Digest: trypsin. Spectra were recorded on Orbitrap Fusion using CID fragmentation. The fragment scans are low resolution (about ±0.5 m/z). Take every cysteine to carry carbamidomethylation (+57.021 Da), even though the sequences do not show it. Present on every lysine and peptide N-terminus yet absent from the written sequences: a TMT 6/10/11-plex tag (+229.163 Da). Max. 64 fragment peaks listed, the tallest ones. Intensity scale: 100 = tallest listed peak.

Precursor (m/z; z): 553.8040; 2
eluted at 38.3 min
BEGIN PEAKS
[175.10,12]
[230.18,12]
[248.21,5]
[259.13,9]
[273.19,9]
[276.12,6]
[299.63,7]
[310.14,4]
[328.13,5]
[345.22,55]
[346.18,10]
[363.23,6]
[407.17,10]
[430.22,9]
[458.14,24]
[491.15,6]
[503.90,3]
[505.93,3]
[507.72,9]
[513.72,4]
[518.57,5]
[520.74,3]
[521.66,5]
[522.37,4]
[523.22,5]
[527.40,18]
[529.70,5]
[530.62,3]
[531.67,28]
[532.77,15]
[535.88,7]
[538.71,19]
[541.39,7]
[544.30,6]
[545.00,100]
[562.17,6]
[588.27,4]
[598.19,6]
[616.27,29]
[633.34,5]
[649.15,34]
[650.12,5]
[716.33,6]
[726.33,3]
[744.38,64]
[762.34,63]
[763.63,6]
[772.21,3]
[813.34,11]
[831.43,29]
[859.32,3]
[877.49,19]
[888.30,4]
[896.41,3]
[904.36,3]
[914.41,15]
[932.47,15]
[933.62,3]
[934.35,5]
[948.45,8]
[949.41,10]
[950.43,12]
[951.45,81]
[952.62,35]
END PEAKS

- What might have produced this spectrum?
  DISAQSTR [secure]

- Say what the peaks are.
  175.10 y1, 276.12 y2, 363.23 y3, 491.15 y4, 562.17 y5, 649.15 y6, 762.34 y7, 345.22 b1, 458.14 b2, 616.27 b4, 744.38 b5, 831.43 b6, 932.47 b7, 259.13 y2-NH3, 544.30 y5-H2O, 527.40 b3-H2O, 598.19 b4-H2O, 726.33 b5-H2O, 813.34 b6-H2O, 914.41 b7-H2O, 430.22 a2, 588.27 a4, 716.33 a5, 545.00 prec-H2O^2, 650.12 y6 M+1, 933.62 b7 M+1

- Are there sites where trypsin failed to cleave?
  There are none.

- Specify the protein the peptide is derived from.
  E3 ubiquitin-protein ligase HERC2 (PAPYR_6903, A0ABQ8UH86), residues 1571 to 1578.